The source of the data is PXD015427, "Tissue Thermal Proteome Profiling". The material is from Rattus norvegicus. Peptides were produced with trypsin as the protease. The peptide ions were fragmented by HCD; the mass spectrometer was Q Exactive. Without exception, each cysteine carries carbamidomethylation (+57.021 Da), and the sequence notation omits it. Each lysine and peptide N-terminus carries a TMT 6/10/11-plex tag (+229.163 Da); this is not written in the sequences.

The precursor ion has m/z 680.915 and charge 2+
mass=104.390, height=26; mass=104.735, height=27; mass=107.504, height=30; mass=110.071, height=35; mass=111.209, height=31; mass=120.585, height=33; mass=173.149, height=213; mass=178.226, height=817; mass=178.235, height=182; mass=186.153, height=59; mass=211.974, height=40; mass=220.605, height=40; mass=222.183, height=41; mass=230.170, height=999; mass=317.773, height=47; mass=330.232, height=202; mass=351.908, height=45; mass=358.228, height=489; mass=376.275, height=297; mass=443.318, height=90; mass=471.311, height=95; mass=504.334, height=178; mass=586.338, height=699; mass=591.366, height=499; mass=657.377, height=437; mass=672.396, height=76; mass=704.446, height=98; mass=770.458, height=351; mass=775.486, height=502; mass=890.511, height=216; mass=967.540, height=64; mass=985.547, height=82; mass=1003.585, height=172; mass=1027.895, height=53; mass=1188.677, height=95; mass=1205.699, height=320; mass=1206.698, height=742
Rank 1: QLDAISQK - almost certain, 99%
Modifications: only the fixed ones | Share of listed intensity explained: 64% | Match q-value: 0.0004 | Neutral mass: 1359.815 Da
Ions assigned: 230.170: tag ion | 586.338: b3 | 775.486: y5 | 591.366: y3 | 358.228: b1 | 657.377: b4 | 770.458: b5 | 376.275: y1 | 890.511: y6 | 330.232: a1 | 504.334: y2 | 704.446: y4 | 471.311: b2 | 443.318: a2 | 985.547: b7 | 672.396: prec-NH3(2+) | 967.540: b7-H2O